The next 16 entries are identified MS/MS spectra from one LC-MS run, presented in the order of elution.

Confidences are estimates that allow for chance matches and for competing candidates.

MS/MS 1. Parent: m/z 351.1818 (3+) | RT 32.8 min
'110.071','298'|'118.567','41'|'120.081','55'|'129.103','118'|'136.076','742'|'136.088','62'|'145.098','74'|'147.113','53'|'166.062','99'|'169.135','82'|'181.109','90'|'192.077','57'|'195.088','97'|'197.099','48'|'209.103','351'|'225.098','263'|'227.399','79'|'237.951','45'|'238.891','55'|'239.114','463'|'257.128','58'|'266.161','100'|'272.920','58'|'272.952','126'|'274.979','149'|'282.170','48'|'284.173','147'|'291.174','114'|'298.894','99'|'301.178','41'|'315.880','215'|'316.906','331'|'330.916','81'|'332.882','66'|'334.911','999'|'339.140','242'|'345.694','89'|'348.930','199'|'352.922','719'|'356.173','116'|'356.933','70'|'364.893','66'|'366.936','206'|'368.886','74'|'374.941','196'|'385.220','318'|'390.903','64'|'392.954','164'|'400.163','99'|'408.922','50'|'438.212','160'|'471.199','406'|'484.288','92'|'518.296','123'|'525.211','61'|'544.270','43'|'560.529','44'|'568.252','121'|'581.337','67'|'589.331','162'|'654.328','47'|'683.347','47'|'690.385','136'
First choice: AHFDPVTHK (prob. 0.99)
Chemical formula: C48H70N14O13; Source protein: Cof family protein (SPD_1794, A0A0H2ZP04); Location: 417-425
Peak labels:
'110.071','298' "immonium H"|'118.567','41' "none"|'120.081','55' "immonium F"|'129.103','118' "y1-H2O"|'136.076','742' "none"|'136.088','62' "none"|'145.098','74' "none"|'147.113','53' "y1"|'166.062','99' "none"|'169.135','82' "none"|'181.109','90' "a2"|'192.077','57' "none"|'195.088','97' "none"|'197.099','48' "none"|'209.103','351' "b2"|'225.098','263' "none"|'227.399','79' "none"|'237.951','45' "none"|'238.891','55' "none"|'239.114','463' "none"|'257.128','58' "none"|'266.161','100' "y2-H2O"|'272.920','58' "none"|'272.952','126' "none"|'274.979','149' "none"|'282.170','48' "y5-H2O++"|'284.173','147' "y2"|'291.174','114' "y5++"|'298.894','99' "none"|'301.178','41' "none"|'315.880','215' "none"|'316.906','331' "none"|'330.916','81' "none"|'332.882','66' "none"|'334.911','999' "none"|'339.140','242' "none"|'345.694','89' "none"|'348.930','199' "none"|'352.922','719' "none"|'356.173','116' "b3"|'356.933','70' "none"|'364.893','66' "none"|'366.936','206' "none"|'368.886','74' "none"|'374.941','196' "none"|'385.220','318' "y3"|'390.903','64' "none"|'392.954','164' "none"|'400.163','99' "internal HFD"|'408.922','50' "none"|'438.212','160' "none"|'471.199','406' "b4"|'484.288','92' "y4"|'518.296','123' "none"|'525.211','61' "none"|'544.270','43' "none"|'560.529','44' "none"|'568.252','121' "b5"|'581.337','67' "y5"|'589.331','162' "none"|'654.328','47' "none"|'683.347','47' "none"|'690.385','136' "none"

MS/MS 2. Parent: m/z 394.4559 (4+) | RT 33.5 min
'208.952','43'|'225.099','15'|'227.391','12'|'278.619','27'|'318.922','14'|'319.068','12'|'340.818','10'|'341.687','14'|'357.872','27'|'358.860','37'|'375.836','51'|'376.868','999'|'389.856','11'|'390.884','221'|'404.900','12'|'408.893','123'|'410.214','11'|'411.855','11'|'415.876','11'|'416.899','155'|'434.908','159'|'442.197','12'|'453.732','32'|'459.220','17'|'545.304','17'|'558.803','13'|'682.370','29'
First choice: SKENPLSHHEQLR (prob. 0.90)
Chemical formula: C66H107N23O22; Source protein: Regulatory protein MsrR (psr, A0A0H2ZMX3); Location: 2-14
Peak labels:
'208.952','43' "none"|'225.099','15' "none"|'227.391','12' "none"|'278.619','27' "none"|'318.922','14' "none"|'319.068','12' "none"|'340.818','10' "none"|'341.687','14' "y5++"|'357.872','27' "none"|'358.860','37' "none"|'375.836','51' "none"|'376.868','999' "none"|'389.856','11' "none"|'390.884','221' "none"|'404.900','12' "none"|'408.893','123' "none"|'410.214','11' "y6++"|'411.855','11' "none"|'415.876','11' "none"|'416.899','155' "none"|'434.908','159' "none"|'442.197','12' "b4-NH3"|'453.732','32' "y7++"|'459.220','17' "b4"|'545.304','17' "y4"|'558.803','13' "y9++"|'682.370','29' "y5"

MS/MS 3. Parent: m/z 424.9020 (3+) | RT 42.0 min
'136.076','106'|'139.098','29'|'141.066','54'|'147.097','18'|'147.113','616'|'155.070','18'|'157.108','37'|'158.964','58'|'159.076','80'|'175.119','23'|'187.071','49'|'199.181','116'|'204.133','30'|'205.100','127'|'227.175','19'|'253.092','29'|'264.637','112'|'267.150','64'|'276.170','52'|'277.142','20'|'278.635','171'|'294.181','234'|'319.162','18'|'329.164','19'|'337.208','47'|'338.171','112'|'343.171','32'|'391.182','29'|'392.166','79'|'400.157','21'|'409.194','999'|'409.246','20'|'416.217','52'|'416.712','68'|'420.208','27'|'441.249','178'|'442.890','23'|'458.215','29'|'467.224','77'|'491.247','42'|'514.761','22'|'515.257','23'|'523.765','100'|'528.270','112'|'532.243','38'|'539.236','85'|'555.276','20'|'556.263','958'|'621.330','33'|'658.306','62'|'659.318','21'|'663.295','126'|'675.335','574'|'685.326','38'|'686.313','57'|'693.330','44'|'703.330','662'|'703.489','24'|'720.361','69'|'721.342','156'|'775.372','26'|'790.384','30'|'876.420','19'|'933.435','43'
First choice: IILGTDKNNER (prob. 0.90)
Chemical formula: C53H93N17O19; Source protein: UDP-glucose 6-dehydrogenase (cps2K, Q9ZIH8); Location: 158-168
Peak labels:
'136.076','106' "none"|'139.098','29' "none"|'141.066','54' "none"|'147.097','18' "none"|'147.113','616' "none"|'155.070','18' "none"|'157.108','37' "y1-H2O"|'158.964','58' "none"|'159.076','80' "none"|'175.119','23' "y1"|'187.071','49' "none"|'199.181','116' "a2"|'204.133','30' "none"|'205.100','127' "none"|'227.175','19' "b2"|'253.092','29' "none"|'264.637','112' "none"|'267.150','64' "none"|'276.170','52' "none"|'277.142','20' "none"|'278.635','171' "none"|'294.181','234' "none"|'319.162','18' "none"|'329.164','19' "none"|'337.208','47' "none"|'338.171','112' "none"|'343.171','32' "none"|'391.182','29' "none"|'392.166','79' "none"|'400.157','21' "none"|'409.194','999' "none"|'409.246','20' "none"|'416.217','52' "none"|'416.712','68' "none"|'420.208','27' "none"|'441.249','178' "none"|'442.890','23' "none"|'458.215','29' "y8-H2O++"|'467.224','77' "y8++"|'491.247','42' "none"|'514.761','22' "y9-H2O++"|'515.257','23' "y9-NH3++"|'523.765','100' "y9++"|'528.270','112' "none"|'532.243','38' "y4"|'539.236','85' "none"|'555.276','20' "none"|'556.263','958' "none"|'621.330','33' "none"|'658.306','62' "none"|'659.318','21' "none"|'663.295','126' "none"|'675.335','574' "none"|'685.326','38' "none"|'686.313','57' "none"|'693.330','44' "none"|'703.330','662' "none"|'703.489','24' "none"|'720.361','69' "none"|'721.342','156' "none"|'775.372','26' "y6"|'790.384','30' "none"|'876.420','19' "y7"|'933.435','43' "y8"

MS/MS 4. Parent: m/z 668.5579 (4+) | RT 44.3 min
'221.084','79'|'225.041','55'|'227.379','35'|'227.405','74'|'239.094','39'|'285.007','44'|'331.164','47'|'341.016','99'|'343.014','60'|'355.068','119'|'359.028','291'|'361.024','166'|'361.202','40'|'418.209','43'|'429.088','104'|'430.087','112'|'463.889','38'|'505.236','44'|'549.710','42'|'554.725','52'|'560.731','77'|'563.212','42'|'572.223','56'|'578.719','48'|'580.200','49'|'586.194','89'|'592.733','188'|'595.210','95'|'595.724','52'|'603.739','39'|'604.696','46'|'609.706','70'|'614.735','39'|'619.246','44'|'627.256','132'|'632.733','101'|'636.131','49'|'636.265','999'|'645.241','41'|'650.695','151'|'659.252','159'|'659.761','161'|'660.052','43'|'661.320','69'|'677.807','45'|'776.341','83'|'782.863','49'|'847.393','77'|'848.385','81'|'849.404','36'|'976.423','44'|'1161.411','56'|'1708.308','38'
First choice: QVHAHSTGNPHSTVQNEADYHWR (prob. 0.90)
Chemical formula: C114H163N39O37; Source protein: Autolysin (lytA, P06653); Location: 22-44
Peak labels:
'221.084','79' "none"|'225.041','55' "none"|'227.379','35' "none"|'227.405','74' "none"|'239.094','39' "none"|'285.007','44' "none"|'331.164','47' "y4++"|'341.016','99' "none"|'343.014','60' "none"|'355.068','119' "none"|'359.028','291' "none"|'361.024','166' "none"|'361.202','40' "y2"|'418.209','43' "none"|'429.088','104' "none"|'430.087','112' "none"|'463.889','38' "none"|'505.236','44' "none"|'549.710','42' "none"|'554.725','52' "none"|'560.731','77' "none"|'563.212','42' "none"|'572.223','56' "none"|'578.719','48' "none"|'580.200','49' "none"|'586.194','89' "none"|'592.733','188' "none"|'595.210','95' "none"|'595.724','52' "none"|'603.739','39' "none"|'604.696','46' "none"|'609.706','70' "none"|'614.735','39' "none"|'619.246','44' "none"|'627.256','132' "none"|'632.733','101' "none"|'636.131','49' "none"|'636.265','999' "none"|'645.241','41' "none"|'650.695','151' "none"|'659.252','159' "none"|'659.761','161' "none"|'660.052','43' "none"|'661.320','69' "y4"|'677.807','45' "b13++"|'776.341','83' "y5"|'782.863','49' "b15-NH3++"|'847.393','77' "y6"|'848.385','81' "b16++"|'849.404','36' "none"|'976.423','44' "y7"|'1161.411','56' "none"|'1708.308','38' "none"

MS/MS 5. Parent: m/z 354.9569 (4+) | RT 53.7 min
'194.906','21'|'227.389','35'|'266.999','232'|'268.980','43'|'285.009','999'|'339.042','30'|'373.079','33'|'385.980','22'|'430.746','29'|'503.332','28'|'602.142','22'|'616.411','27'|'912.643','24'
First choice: TKEVVDELTVKR (prob. 0.90)
Chemical formula: C61H109N17O21; Source protein: Bifunctional protein PyrR (pyrR, Q04K45); Location: 3-14
Peak labels:
'194.906','21' "none"|'227.389','35' "none"|'266.999','232' "none"|'268.980','43' "none"|'285.009','999' "none"|'339.042','30' "none"|'373.079','33' "none"|'385.980','22' "none"|'430.746','29' "y7++"|'503.332','28' "y4"|'602.142','22' "none"|'616.411','27' "y5"|'912.643','24' "none"

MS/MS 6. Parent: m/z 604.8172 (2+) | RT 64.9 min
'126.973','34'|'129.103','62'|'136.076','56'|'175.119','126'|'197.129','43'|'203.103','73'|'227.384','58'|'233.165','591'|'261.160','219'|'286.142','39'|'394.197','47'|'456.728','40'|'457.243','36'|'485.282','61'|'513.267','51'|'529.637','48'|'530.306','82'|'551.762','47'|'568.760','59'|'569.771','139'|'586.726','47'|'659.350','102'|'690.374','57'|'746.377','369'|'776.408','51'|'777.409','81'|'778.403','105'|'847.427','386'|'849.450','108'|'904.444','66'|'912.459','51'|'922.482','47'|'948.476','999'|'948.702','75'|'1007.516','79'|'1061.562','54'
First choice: FLTTSENQLR (prob. 0.99)
Chemical formula: C52H85N15O18; Source protein: Serine/threonine-protein kinase MRCK beta (SPD_1072, A0A0H2ZNJ9); Location: 384-393
Peak labels:
'126.973','34' "none"|'129.103','62' "none"|'136.076','56' "none"|'175.119','126' "y1"|'197.129','43' "none"|'203.103','73' "internal TT"|'227.384','58' "none"|'233.165','591' "a2"|'261.160','219' "b2"|'286.142','39' "none"|'394.197','47' "none"|'456.728','40' "none"|'457.243','36' "none"|'485.282','61' "none"|'513.267','51' "none"|'529.637','48' "none"|'530.306','82' "y4"|'551.762','47' "none"|'568.760','59' "none"|'569.771','139' "none"|'586.726','47' "none"|'659.350','102' "y5"|'690.374','57' "none"|'746.377','369' "y6"|'776.408','51' "none"|'777.409','81' "none"|'778.403','105' "none"|'847.427','386' "y7"|'849.450','108' "none"|'904.444','66' "none"|'912.459','51' "none"|'922.482','47' "none"|'948.476','999' "y8"|'948.702','75' "none"|'1007.516','79' "none"|'1061.562','54' "y9"

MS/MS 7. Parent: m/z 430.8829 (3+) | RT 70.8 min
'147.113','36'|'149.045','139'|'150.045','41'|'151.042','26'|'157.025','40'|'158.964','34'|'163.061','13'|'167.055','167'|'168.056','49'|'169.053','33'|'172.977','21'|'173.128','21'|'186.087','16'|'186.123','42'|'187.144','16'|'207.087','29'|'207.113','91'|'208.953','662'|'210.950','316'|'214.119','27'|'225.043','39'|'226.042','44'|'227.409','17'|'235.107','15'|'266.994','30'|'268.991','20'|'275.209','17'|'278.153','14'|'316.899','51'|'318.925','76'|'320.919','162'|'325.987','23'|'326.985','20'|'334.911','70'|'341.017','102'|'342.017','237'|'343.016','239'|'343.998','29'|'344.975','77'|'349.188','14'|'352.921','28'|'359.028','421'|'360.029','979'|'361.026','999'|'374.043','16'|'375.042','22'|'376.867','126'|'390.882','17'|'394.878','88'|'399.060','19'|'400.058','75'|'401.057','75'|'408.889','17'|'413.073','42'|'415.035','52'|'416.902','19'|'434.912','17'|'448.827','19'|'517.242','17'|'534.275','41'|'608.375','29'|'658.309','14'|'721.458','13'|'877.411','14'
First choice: NVTVDEVNAAMK (prob. 0.90)
Chemical formula: C53H91N15O20S; Source protein: Glyceraldehyde-3-phosphate dehydrogenase (gap, A0A0H2ZNS0); Location: 252-263
Peak labels:
'147.113','36' "y1"|'149.045','139' "none"|'150.045','41' "none"|'151.042','26' "none"|'157.025','40' "none"|'158.964','34' "none"|'163.061','13' "none"|'167.055','167' "none"|'168.056','49' "none"|'169.053','33' "none"|'172.977','21' "none"|'173.128','21' "none"|'186.087','16' "none"|'186.123','42' "a2"|'187.144','16' "none"|'207.087','29' "none"|'207.113','91' "none"|'208.953','662' "none"|'210.950','316' "none"|'214.119','27' "b2"|'225.043','39' "none"|'226.042','44' "none"|'227.409','17' "none"|'235.107','15' "none"|'266.994','30' "none"|'268.991','20' "none"|'275.209','17' "none"|'278.153','14' "y2"|'316.899','51' "none"|'318.925','76' "none"|'320.919','162' "none"|'325.987','23' "none"|'326.985','20' "none"|'334.911','70' "none"|'341.017','102' "none"|'342.017','237' "none"|'343.016','239' "none"|'343.998','29' "none"|'344.975','77' "none"|'349.188','14' "y3"|'352.921','28' "none"|'359.028','421' "none"|'360.029','979' "none"|'361.026','999' "none"|'374.043','16' "none"|'375.042','22' "none"|'376.867','126' "none"|'390.882','17' "none"|'394.878','88' "none"|'399.060','19' "none"|'400.058','75' "none"|'401.057','75' "none"|'408.889','17' "none"|'413.073','42' "none"|'415.035','52' "none"|'416.902','19' "none"|'434.912','17' "none"|'448.827','19' "none"|'517.242','17' "y5-NH3"|'534.275','41' "y5"|'608.375','29' "none"|'658.309','14' "b6"|'721.458','13' "none"|'877.411','14' "y8"

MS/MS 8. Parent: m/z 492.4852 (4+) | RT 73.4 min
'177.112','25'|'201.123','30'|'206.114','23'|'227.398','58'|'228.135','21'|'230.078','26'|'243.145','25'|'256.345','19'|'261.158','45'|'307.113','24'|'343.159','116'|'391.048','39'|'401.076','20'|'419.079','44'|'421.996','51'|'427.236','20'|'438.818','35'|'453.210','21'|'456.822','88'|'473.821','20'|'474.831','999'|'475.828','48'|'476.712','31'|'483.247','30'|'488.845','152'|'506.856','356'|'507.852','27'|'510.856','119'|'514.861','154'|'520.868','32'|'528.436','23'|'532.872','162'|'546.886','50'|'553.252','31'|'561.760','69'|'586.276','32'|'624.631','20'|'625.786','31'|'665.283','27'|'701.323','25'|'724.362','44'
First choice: INDIFNGAGINHDMGHNK (prob. 0.90)
Chemical formula: C83H127N27O27S; Source protein: Phosphopentomutase (deoB, Q04L81); Location: 250-267
Peak labels:
'177.112','25' "none"|'201.123','30' "none"|'206.114','23' "none"|'227.398','58' "none"|'228.135','21' "b2"|'230.078','26' "none"|'243.145','25' "y2-H2O"|'256.345','19' "none"|'261.158','45' "y2"|'307.113','24' "none"|'343.159','116' "b3"|'391.048','39' "none"|'401.076','20' "none"|'419.079','44' "none"|'421.996','51' "none"|'427.236','20' "none"|'438.818','35' "none"|'453.210','21' "none"|'456.822','88' "none"|'473.821','20' "none"|'474.831','999' "none"|'475.828','48' "none"|'476.712','31' "y8++"|'483.247','30' "none"|'488.845','152' "none"|'506.856','356' "none"|'507.852','27' "none"|'510.856','119' "none"|'514.861','154' "none"|'520.868','32' "none"|'528.436','23' "none"|'532.872','162' "none"|'546.886','50' "none"|'553.252','31' "y10-NH3++"|'561.760','69' "y10++"|'586.276','32' "y5"|'624.631','20' "none"|'625.786','31' "y12++"|'665.283','27' "none"|'701.323','25' "none"|'724.362','44' "none"

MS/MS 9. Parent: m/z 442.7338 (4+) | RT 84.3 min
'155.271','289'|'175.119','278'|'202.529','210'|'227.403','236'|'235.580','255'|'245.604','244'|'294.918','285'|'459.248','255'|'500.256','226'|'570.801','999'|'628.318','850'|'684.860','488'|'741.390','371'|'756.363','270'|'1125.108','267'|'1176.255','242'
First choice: TGQLIDLRDPAEFHR (prob. 0.90)
Chemical formula: C77H122N24O24; Source protein: Rhodanese-like domain (SPD_0590, A0A0H2ZLF6); Location: 42-56
Peak labels:
'155.271','289' "none"|'175.119','278' "y1"|'202.529','210' "none"|'227.403','236' "none"|'235.580','255' "none"|'245.604','244' "none"|'294.918','285' "none"|'459.248','255' "y3"|'500.256','226' "none"|'570.801','999' "y9++"|'628.318','850' "b6"|'684.860','488' "y11++"|'741.390','371' "y12++"|'756.363','270' "none"|'1125.108','267' "none"|'1176.255','242' "none"

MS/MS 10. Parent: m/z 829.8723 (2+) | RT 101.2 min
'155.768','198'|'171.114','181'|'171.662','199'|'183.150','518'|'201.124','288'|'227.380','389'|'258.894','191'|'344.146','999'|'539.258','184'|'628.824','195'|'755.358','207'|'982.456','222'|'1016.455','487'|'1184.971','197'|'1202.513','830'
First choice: IDDIGEFNSENFMK (prob. 0.90)
Chemical formula: C72H107N17O26S; Source protein: Signal recognition particle receptor FtsY (ftsY, A0A0H2ZPS0); Location: 405-418
Peak labels:
'155.768','198' "none"|'171.114','181' "internal IG"|'171.662','199' "none"|'183.150','518' "none"|'201.124','288' "a2"|'227.380','389' "none"|'258.894','191' "none"|'344.146','999' "b3"|'539.258','184' "y4"|'628.824','195' "none"|'755.358','207' "none"|'982.456','222' "none"|'1016.455','487' "y8"|'1184.971','197' "none"|'1202.513','830' "y10"

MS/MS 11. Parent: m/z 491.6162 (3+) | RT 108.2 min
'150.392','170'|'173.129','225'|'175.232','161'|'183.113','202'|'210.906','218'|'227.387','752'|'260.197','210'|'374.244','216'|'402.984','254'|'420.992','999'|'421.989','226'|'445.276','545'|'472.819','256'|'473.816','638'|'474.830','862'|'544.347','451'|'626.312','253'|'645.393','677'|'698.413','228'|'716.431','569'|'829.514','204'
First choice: LDVSGTALATVANIK (prob. 0.99)
Chemical formula: C64H113N17O22; Source protein: Lipoprotein (SPD_0151, A0A0H2ZPC6); Location: 167-181
Peak labels:
'150.392','170' "none"|'173.129','225' "none"|'175.232','161' "none"|'183.113','202' "none"|'210.906','218' "none"|'227.387','752' "none"|'260.197','210' "y2"|'374.244','216' "y3"|'402.984','254' "none"|'420.992','999' "none"|'421.989','226' "none"|'445.276','545' "y4"|'472.819','256' "none"|'473.816','638' "none"|'474.830','862' "none"|'544.347','451' "y5"|'626.312','253' "b7-H2O"|'645.393','677' "y6"|'698.413','228' "y7-H2O"|'716.431','569' "y7"|'829.514','204' "y8"

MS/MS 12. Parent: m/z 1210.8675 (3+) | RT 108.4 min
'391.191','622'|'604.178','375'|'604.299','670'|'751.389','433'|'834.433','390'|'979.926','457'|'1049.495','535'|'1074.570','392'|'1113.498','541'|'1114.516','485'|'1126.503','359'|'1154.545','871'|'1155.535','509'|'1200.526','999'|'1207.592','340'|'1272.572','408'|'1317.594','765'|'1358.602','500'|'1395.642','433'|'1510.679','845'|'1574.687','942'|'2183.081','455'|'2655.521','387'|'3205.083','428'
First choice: FTQEKDEYLYYSENFVDTSASSQM(+15.99)FNVTDR (prob. 0.90)
Chemical formula: C159H228N38O58S; Source protein: Transcriptional regulator, LysR family protein (SPD_0818, A0A0H2ZM26); Location: 201-230
Peak labels:
'391.191','622' "y3"|'604.178','375' "none"|'604.299','670' "y5"|'751.389','433' "none"|'834.433','390' "none"|'979.926','457' "none"|'1049.495','535' "y9-CH4SO"|'1074.570','392' "none"|'1113.498','541' "y9"|'1114.516','485' "none"|'1126.503','359' "none"|'1154.545','871' "b9"|'1155.535','509' "none"|'1200.526','999' "y10"|'1207.592','340' "none"|'1272.572','408' "none"|'1317.594','765' "b10"|'1358.602','500' "y12"|'1395.642','433' "y13-CH4SO"|'1510.679','845' "y14-CH4SO"|'1574.687','942' "y14"|'2183.081','455' "none"|'2655.521','387' "none"|'3205.083','428' "none"

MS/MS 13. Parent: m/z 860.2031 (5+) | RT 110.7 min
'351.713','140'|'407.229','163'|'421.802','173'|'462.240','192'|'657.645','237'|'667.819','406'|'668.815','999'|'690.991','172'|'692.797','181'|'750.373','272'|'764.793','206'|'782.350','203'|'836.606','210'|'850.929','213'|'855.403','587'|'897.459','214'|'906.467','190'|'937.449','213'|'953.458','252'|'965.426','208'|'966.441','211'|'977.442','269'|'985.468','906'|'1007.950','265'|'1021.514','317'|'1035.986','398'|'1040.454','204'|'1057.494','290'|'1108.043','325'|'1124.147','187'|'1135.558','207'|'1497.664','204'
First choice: AIYNFM(+15.99)LDEHGKEGYTEVITPYIVNHDSM(+15.99)FGTGQYPK (prob. 0.90)
Chemical formula: C194H282N46O61S2; Source protein: Serine--tRNA ligase (serS, Q04M63); Location: 176-212
Peak labels:
'351.713','140' "none"|'407.229','163' "y3"|'421.802','173' "none"|'462.240','192' "b4"|'657.645','237' "none"|'667.819','406' "none"|'668.815','999' "none"|'690.991','172' "y18+++"|'692.797','181' "none"|'750.373','272' "y7"|'764.793','206' "none"|'782.350','203' "none"|'836.606','210' "none"|'850.929','213' "none"|'855.403','587' "y15++"|'897.459','214' "y8"|'906.467','190' "none"|'937.449','213' "none"|'953.458','252' "y17-CH4SO++"|'965.426','208' "none"|'966.441','211' "b8-H2O"|'977.442','269' "none"|'985.468','906' "y17++"|'1007.950','265' "b17++"|'1021.514','317' "none"|'1035.986','398' "y18++"|'1040.454','204' "none"|'1057.494','290' "b18++"|'1108.043','325' "none"|'1124.147','187' "none"|'1135.558','207' "none"|'1497.664','204' "y13"

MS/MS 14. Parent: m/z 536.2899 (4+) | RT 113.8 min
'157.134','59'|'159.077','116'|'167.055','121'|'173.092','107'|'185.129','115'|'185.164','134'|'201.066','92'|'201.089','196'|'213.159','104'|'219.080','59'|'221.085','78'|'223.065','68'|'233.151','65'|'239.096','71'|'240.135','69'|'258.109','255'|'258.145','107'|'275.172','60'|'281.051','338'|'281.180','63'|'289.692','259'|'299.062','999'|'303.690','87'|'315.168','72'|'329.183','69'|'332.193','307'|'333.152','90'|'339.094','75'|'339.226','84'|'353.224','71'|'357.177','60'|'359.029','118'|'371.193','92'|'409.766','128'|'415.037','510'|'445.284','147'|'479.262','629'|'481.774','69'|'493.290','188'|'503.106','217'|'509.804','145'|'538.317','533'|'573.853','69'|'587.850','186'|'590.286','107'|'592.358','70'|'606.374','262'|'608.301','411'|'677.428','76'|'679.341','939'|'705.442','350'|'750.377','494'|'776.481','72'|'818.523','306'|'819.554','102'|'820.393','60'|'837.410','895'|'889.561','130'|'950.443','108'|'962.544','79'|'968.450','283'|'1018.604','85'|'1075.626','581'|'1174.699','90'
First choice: KHNIIVLAEGVMSAAEFGQK (prob. 0.99)
Chemical formula: C95H156N26O28S; Source protein: ATP-dependent 6-phosphofructokinase (pfkA, Q04L24); Location: 214-233
Peak labels:
'157.134','59' "internal LA-CO"|'159.077','116' "internal SA"|'167.055','121' "none"|'173.092','107' "internal AE-CO"|'185.129','115' "internal LA"|'185.164','134' "internal IV-CO"|'201.066','92' "none"|'201.089','196' "internal AE"|'213.159','104' "internal IV"|'219.080','59' "internal MS"|'221.085','78' "none"|'223.065','68' "none"|'233.151','65' "none"|'239.096','71' "none"|'240.135','69' "y4++"|'258.109','255' "internal AEG"|'258.145','107' "y2-NH3"|'275.172','60' "y2"|'281.051','338' "none"|'281.180','63' "none"|'289.692','259' "none"|'299.062','999' "none"|'303.690','87' "b5++"|'315.168','72' "y3-NH3"|'329.183','69' "none"|'332.193','307' "y3"|'333.152','90' "none"|'339.094','75' "none"|'339.226','84' "none"|'353.224','71' "b6++"|'357.177','60' "internal AEGV"|'359.029','118' "none"|'371.193','92' "internal LAEG"|'409.766','128' "b7++"|'415.037','510' "none"|'445.284','147' "b8++"|'479.262','629' "y4"|'481.774','69' "none"|'493.290','188' "b4"|'503.106','217' "none"|'509.804','145' "b9++"|'538.317','533' "b10++"|'573.853','69' "none"|'587.850','186' "b11++"|'590.286','107' "none"|'592.358','70' "none"|'606.374','262' "b5"|'608.301','411' "y5"|'677.428','76' "none"|'679.341','939' "y6"|'705.442','350' "b6"|'750.377','494' "y7"|'776.481','72' "none"|'818.523','306' "b7"|'819.554','102' "none"|'820.393','60' "none"|'837.410','895' "y8"|'889.561','130' "b8"|'950.443','108' "y9-H2O"|'962.544','79' "none"|'968.450','283' "y9"|'1018.604','85' "b9"|'1075.626','581' "b10"|'1174.699','90' "b11"

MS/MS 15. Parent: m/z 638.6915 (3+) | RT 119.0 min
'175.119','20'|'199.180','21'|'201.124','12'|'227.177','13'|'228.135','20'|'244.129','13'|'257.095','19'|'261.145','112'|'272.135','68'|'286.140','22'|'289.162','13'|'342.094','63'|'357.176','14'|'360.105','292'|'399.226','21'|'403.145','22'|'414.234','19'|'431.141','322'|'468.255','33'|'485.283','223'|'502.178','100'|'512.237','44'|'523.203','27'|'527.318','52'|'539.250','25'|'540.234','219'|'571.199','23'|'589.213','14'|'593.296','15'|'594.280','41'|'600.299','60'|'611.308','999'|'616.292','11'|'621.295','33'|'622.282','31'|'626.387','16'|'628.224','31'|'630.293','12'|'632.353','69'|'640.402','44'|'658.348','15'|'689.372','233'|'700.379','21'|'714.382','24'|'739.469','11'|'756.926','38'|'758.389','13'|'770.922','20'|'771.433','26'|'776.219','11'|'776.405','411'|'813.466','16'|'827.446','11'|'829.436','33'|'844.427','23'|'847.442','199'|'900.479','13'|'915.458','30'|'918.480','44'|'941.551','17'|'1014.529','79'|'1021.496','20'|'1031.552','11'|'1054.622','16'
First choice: INEKDPFAVKDGLLILE (prob. 0.90)
Chemical formula: C88H144N20O27; Source protein: Peptide deformylase (def, Q04JP7); Location: 187-203
Peak labels:
'175.119','20' "none"|'199.180','21' "none"|'201.124','12' "none"|'227.177','13' "none"|'228.135','20' "b2"|'244.129','13' "none"|'257.095','19' "none"|'261.145','112' "y2"|'272.135','68' "none"|'286.140','22' "none"|'289.162','13' "none"|'342.094','63' "none"|'357.176','14' "b3"|'360.105','292' "none"|'399.226','21' "none"|'403.145','22' "none"|'414.234','19' "none"|'431.141','322' "none"|'468.255','33' "none"|'485.283','223' "none"|'502.178','100' "none"|'512.237','44' "none"|'523.203','27' "none"|'527.318','52' "y10-NH3++"|'539.250','25' "none"|'540.234','219' "none"|'571.199','23' "none"|'589.213','14' "none"|'593.296','15' "none"|'594.280','41' "none"|'600.299','60' "b5"|'611.308','999' "none"|'616.292','11' "none"|'621.295','33' "none"|'622.282','31' "none"|'626.387','16' "none"|'628.224','31' "none"|'630.293','12' "none"|'632.353','69' "none"|'640.402','44' "none"|'658.348','15' "none"|'689.372','233' "none"|'700.379','21' "none"|'714.382','24' "b13++"|'739.469','11' "none"|'756.926','38' "none"|'758.389','13' "none"|'770.922','20' "b14++"|'771.433','26' "none"|'776.219','11' "none"|'776.405','411' "none"|'813.466','16' "none"|'827.446','11' "none"|'829.436','33' "none"|'844.427','23' "b7"|'847.442','199' "none"|'900.479','13' "none"|'915.458','30' "b8"|'918.480','44' "none"|'941.551','17' "none"|'1014.529','79' "b9"|'1021.496','20' "none"|'1031.552','11' "none"|'1054.622','16' "none"

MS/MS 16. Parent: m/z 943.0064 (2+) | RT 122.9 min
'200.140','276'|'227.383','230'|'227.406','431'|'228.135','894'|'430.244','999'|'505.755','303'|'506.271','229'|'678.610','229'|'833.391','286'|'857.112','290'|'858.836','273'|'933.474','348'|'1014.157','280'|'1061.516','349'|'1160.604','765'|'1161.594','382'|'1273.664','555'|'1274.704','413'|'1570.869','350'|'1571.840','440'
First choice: NLSPSLIVQTSDSLPWK (prob. 0.90)
Chemical formula: C85H137N21O27; Source protein: Choline binding protein E (cbpE, A0A0H2ZNT8); Location: 268-284
Peak labels:
'200.140','276' "a2"|'227.383','230' "none"|'227.406','431' "none"|'228.135','894' "b2"|'430.244','999' "y3"|'505.755','303' "none"|'506.271','229' "none"|'678.610','229' "none"|'833.391','286' "none"|'857.112','290' "none"|'858.836','273' "none"|'933.474','348' "y8"|'1014.157','280' "none"|'1061.516','349' "y9"|'1160.604','765' "y10"|'1161.594','382' "none"|'1273.664','555' "y11"|'1274.704','413' "none"|'1570.869','350' "y14"|'1571.840','440' "none"

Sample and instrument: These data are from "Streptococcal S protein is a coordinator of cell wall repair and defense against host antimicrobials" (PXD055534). Sample species: Streptococcus pneumoniae D39. The study examines how the conserved streptococcal S protein (Ess) coordinates cell wall repair and modification in Streptococcus pneumoniae. Proteins interacting with the S protein were identified by GFP-Trap pull-down of a GFP-Ess fusion strain compared with a strain expressing GFP alone as a negative control, followed by LC-MS/MS. Recorded for this sample: strain: D39; material: cell lysate; medium: C+Y medium; time: exponential phase (OD600 0.2); extract: GFP-Trap pull-down. Peptides were produced with trypsin as the protease. Spectrometer: Orbitrap Exploris 480.